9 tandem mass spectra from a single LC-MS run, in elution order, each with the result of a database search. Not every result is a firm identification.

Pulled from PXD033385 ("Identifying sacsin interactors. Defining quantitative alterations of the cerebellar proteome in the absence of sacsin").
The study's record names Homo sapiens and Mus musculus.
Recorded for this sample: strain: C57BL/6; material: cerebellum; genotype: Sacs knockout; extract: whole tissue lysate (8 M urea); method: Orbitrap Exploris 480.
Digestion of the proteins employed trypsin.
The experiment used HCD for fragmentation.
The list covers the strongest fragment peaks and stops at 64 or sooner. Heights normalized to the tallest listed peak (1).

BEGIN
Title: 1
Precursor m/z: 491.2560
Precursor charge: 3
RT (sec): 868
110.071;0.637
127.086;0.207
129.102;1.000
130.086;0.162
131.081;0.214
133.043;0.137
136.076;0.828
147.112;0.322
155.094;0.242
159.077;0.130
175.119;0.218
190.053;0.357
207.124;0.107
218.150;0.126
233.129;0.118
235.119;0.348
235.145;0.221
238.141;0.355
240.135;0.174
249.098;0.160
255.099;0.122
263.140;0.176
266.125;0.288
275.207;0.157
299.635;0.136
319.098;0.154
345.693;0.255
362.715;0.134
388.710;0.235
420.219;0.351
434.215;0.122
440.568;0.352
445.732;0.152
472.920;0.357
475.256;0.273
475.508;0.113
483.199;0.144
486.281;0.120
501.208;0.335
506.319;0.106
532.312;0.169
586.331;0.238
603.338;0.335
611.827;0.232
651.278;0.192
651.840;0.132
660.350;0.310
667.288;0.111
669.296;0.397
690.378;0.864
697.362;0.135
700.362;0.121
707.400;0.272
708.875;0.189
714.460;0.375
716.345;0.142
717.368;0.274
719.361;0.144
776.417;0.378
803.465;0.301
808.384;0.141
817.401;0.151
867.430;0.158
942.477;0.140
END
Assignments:
ion	m/z
y1+ +K	147.11
y2+ +K	275.21
y4+ +EQ	532.31
y5+ +A	603.34
y6+ +S	690.38
y6++	345.69
y7+ +L	803.47
y9++ +PA	486.28
b4+	501.21
b5++ +P	299.64
b6+ +A	669.30
y1-H2O+	129.10
y1-NH3+	130.09
b4-H2O+	483.20
b6-H2O+	651.28
Imm-H	110.07
Imm-Y	136.08
ID: PH[+15.9949]SYPALSAEQKK [very low, 20%] or P[+15.9949]HSYPALSAEQKK [very low, 15%]
Positional isomers that this scan does not fully resolve.

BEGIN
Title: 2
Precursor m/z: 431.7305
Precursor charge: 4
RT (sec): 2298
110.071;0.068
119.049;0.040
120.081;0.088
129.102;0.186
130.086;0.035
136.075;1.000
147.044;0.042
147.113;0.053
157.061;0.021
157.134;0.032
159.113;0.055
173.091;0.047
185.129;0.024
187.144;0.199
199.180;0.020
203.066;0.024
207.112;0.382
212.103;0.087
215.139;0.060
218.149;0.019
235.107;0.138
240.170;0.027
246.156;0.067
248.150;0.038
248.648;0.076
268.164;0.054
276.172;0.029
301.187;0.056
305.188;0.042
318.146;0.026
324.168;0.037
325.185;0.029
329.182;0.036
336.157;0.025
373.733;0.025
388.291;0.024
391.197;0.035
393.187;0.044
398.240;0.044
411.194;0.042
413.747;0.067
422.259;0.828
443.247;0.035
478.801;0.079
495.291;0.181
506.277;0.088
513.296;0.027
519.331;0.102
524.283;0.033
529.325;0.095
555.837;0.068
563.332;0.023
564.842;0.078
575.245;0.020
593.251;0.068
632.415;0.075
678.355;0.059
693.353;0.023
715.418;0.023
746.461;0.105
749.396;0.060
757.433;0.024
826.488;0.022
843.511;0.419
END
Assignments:
ion	m/z
y1+ +K	147.11
y2+ +A	218.15
y3+ +T[-18.0106]	301.19
y4+ +P	398.24
y5+ +P	495.29
y5++	248.15
y8++ +FKD	443.25
b3+ +SVH	324.17
b4+ +S	411.19
b5+ +L	524.28
y1-H2O+	129.10
y1-NH3+	130.09
b4-H2O+	393.19
b5-H2O+	506.28
a2+	159.11
Imm-H	110.07
Imm-F	120.08
ID: SVHSLISDFKDPPT[-18.0106]AK [moderate, 75%]

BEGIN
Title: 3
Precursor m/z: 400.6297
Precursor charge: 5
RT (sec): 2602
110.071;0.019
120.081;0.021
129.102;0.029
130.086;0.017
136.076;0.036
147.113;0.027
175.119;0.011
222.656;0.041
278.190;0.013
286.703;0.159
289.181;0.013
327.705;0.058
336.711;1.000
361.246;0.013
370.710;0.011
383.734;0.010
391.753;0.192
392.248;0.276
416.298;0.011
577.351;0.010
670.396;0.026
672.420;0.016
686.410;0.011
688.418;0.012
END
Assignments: nothing assigned
ID: none found

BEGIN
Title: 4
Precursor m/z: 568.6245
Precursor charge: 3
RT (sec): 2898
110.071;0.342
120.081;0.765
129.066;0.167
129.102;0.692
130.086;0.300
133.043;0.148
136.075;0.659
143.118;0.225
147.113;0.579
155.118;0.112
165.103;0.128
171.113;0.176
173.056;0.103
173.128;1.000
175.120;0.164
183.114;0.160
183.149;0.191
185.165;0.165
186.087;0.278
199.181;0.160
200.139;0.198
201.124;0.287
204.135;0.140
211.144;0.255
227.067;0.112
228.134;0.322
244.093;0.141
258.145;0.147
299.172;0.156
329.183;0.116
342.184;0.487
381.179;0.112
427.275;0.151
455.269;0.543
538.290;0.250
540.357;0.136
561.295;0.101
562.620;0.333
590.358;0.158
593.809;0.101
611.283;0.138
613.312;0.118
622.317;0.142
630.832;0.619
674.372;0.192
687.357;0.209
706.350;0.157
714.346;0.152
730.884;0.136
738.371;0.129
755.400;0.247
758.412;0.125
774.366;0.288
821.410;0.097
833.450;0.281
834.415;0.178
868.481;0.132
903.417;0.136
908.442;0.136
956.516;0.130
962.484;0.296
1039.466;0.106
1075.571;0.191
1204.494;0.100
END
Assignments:
ion	m/z
y1+ +K	147.11
y7+	833.45
y8+ +E	962.48
y9+ +L	1075.57
y9++	538.29
y11++ +GQ	630.83
y13++ +SI	730.88
b2+ +QD	244.09
y1-H2O+	129.10
y1-NH3+	130.09
y10-NH3++	593.81
y11-NH3++	622.32
b2-NH3+	227.07
b6-H2O+	611.28
prec-H2O+++	562.62
internal SIG	258.15
internal IGQ	299.17
ID: QDSIGQLESDLRNTK [high, 90%]
Monoisotopic mass: 1702.8486 Da; Matched intensity: 30%; Protein match: Alpha-internexin (Ina, P46660); Taxon: Mus musculus; Residues whose order the peaks leave open: Q1-D2, S3-I4, G5-Q6, S9-T14

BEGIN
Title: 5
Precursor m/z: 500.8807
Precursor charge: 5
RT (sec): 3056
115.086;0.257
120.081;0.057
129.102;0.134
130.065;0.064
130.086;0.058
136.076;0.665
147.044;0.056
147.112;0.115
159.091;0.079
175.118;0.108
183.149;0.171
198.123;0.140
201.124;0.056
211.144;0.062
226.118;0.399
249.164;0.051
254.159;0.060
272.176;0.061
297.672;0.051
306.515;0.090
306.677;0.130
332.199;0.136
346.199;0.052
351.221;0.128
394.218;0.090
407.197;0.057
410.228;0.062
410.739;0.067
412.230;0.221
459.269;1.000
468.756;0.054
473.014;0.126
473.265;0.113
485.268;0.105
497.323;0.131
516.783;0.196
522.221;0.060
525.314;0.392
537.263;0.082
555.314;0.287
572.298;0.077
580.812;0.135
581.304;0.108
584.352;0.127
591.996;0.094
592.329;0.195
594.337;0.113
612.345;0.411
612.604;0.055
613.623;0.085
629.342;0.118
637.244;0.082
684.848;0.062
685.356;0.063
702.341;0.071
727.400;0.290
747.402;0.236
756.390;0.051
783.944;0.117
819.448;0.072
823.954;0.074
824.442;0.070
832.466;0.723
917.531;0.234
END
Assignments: nothing assigned
ID: no reliable match

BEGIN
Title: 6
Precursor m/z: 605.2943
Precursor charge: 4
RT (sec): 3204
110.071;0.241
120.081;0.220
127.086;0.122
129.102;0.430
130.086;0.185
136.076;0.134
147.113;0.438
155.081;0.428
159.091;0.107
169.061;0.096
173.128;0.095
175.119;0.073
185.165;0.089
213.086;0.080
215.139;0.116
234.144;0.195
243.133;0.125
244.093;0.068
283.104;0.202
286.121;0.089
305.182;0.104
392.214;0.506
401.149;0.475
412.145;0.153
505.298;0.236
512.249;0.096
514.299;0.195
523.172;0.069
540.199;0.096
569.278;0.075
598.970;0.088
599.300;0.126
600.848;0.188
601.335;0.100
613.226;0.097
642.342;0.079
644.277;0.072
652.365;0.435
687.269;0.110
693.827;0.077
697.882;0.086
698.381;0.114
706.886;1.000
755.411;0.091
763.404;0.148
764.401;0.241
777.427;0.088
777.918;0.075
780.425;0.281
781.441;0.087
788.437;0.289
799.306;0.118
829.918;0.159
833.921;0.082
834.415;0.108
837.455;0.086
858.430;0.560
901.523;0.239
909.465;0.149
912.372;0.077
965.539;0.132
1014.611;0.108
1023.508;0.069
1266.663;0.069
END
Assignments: nothing assigned
ID: unknown

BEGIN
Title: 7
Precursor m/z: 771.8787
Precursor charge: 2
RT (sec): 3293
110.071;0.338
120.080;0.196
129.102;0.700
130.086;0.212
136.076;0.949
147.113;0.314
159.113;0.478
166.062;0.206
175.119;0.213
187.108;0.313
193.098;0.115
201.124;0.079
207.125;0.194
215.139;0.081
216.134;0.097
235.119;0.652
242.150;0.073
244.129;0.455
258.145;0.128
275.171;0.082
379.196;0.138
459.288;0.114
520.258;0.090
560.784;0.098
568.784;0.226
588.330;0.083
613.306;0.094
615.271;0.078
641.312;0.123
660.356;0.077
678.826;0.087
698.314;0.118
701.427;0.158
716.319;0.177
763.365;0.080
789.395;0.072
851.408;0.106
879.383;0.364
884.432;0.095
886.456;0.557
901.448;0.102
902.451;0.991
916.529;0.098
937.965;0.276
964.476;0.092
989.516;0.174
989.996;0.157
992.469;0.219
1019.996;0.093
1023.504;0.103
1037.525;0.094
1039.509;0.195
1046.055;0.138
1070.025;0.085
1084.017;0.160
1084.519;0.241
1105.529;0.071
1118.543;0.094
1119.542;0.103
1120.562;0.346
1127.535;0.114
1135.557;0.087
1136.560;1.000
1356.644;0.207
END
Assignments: nothing assigned
ID: none found

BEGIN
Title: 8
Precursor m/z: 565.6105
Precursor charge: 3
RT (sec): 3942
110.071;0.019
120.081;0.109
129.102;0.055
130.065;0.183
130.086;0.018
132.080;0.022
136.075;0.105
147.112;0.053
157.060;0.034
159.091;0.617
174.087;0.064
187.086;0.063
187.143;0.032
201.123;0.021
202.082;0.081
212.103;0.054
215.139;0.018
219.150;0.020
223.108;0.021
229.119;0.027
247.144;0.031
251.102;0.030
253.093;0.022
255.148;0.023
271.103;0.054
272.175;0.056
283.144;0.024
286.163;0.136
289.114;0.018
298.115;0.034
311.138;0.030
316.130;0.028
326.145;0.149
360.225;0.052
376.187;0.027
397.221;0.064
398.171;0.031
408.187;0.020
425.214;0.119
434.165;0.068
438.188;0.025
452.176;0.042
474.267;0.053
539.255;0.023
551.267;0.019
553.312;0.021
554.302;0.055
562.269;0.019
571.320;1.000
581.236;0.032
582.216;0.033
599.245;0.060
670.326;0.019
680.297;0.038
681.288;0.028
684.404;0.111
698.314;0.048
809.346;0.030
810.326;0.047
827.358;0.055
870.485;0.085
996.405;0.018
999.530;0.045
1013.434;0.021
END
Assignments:
ion	m/z
y1+ +K	147.11
y3+ +NV	360.23
y4+ +N	474.27
y5+ +P	571.32
y5++	286.16
y6+ +I	684.40
y7+ +W	870.49
y8+ +E	999.53
b2+ +NS	202.08
b3+ +S	289.11
y1-H2O+	129.10
y1-NH3+	130.09
b3-H2O+	271.10
a2+	174.09
internal VE-CO	201.12
internal PN	212.10
internal FV-CO	219.15
internal VE	229.12
internal FV	247.14
internal EW	316.13
internal PNN	326.15
internal FVE	376.19
internal WIP	397.22
internal PNNV	425.21
internal FVEW	562.27
Imm-F	120.08
Imm-W	159.09
ID: NSSC[+57.0215]FVEWIPNNVK selected as M+1 [high, 90%]
Monoisotopic mass: 1692.7930 Da; Matched intensity: 68%; Protein match: Tubulin beta-1 chain (TUBB1, Q9H4B7); Taxon: Homo sapiens; Residues whose order the peaks leave open: N1-S2, C4-V6, N12-V13

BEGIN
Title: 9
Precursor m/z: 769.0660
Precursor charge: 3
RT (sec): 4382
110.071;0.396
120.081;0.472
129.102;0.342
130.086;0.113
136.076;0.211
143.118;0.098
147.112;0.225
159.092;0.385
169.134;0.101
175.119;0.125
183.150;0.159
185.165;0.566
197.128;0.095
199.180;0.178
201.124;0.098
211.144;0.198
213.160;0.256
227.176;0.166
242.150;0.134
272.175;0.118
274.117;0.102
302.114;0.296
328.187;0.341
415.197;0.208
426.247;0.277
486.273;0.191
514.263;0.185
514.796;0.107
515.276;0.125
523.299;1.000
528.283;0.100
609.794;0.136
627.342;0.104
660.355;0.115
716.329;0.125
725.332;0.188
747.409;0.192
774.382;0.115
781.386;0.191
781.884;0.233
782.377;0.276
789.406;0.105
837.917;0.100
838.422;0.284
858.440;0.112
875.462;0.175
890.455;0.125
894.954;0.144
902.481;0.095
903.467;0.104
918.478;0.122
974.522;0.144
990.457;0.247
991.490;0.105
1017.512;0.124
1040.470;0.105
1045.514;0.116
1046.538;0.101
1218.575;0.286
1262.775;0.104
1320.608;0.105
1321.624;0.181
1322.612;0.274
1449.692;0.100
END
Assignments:
ion	m/z
y1+ +K	147.11
y7+	747.41
y8+ +Q	875.46
y9+ +V	974.52
b7+	774.38
b9+ +SE	990.46
b11+ +VE	1218.58
b11++	609.79
b16++	894.95
y1-H2O+	129.10
y1-NH3+	130.09
y8-NH3+	858.44
Imm-F	120.08
ID: NADRLGFSEVELVQMVVDGVK [high, 90%]
Monoisotopic mass: 2304.1784 Da; Matched intensity: 22%; Residues whose order the peaks leave open: N1-F7, S8-E9, V10-E11, M15-V16, V17-V20